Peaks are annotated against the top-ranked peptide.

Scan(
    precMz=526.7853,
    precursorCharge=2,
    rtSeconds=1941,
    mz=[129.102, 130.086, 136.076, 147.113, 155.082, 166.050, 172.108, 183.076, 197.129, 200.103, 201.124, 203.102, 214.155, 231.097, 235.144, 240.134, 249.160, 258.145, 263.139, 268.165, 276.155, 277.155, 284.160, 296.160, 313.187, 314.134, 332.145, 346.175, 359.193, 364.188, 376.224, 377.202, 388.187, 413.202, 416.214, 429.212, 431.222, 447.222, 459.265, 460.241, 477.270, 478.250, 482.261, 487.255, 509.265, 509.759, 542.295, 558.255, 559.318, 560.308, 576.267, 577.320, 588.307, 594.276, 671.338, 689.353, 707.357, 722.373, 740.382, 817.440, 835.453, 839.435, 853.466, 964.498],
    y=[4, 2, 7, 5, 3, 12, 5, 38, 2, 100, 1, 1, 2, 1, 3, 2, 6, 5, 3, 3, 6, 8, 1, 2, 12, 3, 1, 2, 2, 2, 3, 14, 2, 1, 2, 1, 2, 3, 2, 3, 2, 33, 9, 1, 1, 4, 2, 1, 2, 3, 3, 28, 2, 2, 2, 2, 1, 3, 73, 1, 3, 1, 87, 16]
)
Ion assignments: y1-18 = 129.102 | y1-17 = 130.086 | imm(Y) = 136.076 | y1 = 147.113 | a2 = 172.108 | b2-17 = 183.076 | b2 = 200.103 | internal-VT = 201.124 | internal-TT = 203.102 | internal-TE = 231.097 | internal-YV-28 = 235.144 | internal-IY-28 = 249.160 | y2-18 = 258.145 | internal-YV = 263.139 | y2 = 276.155 | internal-IY = 277.155 | b3-17 = 296.160 | b3 = 313.187 | internal-TTE-18 = 314.134 | internal-TTE = 332.145 | internal-YVT-18 = 346.175 | y3-18 = 359.193 | internal-YVT = 364.188 | internal-IYV = 376.224 | y3 = 377.202 | y4-18 = 460.241 | internal-IYVT = 477.270 | y4 = 478.250 | y8-18^2 = 482.261 | y5 = 577.320 | y6-18 = 722.373 | y6 = 740.382 | y7-18 = 835.453 | y7 = 853.466 | y8-17 = 964.498
Candidate peptides:
1. AQIYVTTEK (99%)
Theoretical neutral mass: 1051.5550 Da | Bonds covered: 7 of 8 | Order not fixed by the main ion series: A1-Q2

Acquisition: Sample source (organism): Homo sapiens. Tandem mass spectra were obtained by HCD.